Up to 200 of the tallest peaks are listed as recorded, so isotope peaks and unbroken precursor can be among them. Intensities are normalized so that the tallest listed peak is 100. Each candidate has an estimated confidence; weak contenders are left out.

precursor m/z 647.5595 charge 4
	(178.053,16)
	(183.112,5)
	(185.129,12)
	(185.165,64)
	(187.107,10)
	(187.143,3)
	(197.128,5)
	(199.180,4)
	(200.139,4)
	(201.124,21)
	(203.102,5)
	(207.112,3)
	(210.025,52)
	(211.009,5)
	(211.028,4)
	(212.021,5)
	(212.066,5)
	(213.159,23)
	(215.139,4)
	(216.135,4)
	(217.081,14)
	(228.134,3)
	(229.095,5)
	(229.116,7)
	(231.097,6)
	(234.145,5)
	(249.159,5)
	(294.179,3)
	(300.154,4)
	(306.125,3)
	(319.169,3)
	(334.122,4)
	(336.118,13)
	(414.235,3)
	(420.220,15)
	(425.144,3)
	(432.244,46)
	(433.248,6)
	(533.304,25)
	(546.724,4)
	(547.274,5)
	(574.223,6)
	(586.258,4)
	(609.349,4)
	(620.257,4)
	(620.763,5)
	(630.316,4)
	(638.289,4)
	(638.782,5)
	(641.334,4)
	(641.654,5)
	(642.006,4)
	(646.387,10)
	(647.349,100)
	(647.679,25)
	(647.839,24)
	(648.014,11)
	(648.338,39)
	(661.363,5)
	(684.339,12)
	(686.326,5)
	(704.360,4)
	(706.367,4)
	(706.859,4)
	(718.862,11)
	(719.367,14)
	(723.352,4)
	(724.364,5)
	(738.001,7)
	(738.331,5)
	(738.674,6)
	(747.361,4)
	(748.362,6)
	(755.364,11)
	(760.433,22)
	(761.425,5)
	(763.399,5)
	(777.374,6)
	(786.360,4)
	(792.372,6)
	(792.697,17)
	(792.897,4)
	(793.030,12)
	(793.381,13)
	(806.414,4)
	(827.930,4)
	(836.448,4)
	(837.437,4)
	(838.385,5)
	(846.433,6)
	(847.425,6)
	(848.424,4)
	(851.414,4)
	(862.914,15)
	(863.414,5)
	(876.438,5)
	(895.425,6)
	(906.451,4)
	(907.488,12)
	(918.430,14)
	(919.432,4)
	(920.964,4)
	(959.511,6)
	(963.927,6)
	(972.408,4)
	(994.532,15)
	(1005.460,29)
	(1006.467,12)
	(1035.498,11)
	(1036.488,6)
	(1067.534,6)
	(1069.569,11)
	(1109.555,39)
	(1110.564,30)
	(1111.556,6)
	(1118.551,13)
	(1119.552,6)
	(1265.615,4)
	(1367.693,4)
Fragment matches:
234.145 y2
432.244 y4
547.274 y5
684.339 y6
755.364 y7
918.430 y8
1005.460 y9
1118.551 y10
1265.615 y11
838.385 y15 2+
895.425 y16 2+
963.927 y17 2+
738.001 y20 3+
792.372 y21 3+
213.159 b2
661.363 b6
216.135 y2-H2O
414.235 y4-H2O
185.165 a2
336.118 int(YGD)
433.248 y4 M+1
738.331 y20 3+ M+1
919.432 y8 M+1
1006.467 y9 M+1
1119.552 y10 M+1
Best candidate: VLYGDLHNN[+0.9840]GHTFISYAHDPTSK (fairly confident, 90%)
Modified residues: deamidation on N9; Chemical formula: C116H167N31O37; Monoisotopic mass: 2586.2139 Da; Precursor error: -1.9 ppm; Bonds covered: 14 of 22; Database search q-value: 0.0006; Observed mass: 2586.209 Da; Order taken from the database: V1-L2, G4-L6, N9-T12, P20-T21, S22-K23

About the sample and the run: Organism(s): Drosophila melanogaster. Anti-Myc µMACS immunoprecipitation from whole larval lysate, SDS elution, trypsin digestion, nanoLC-MS/MS on EASY-nLC 1000 with Q Exactive Plus; Mascot/Proline identification, spectral-count quantification with an edgeR negative-binomial test. Sample details: material: whole larvae lysate; extract: anti-Myc immunoprecipitation. The enzyme used for digestion was trypsin.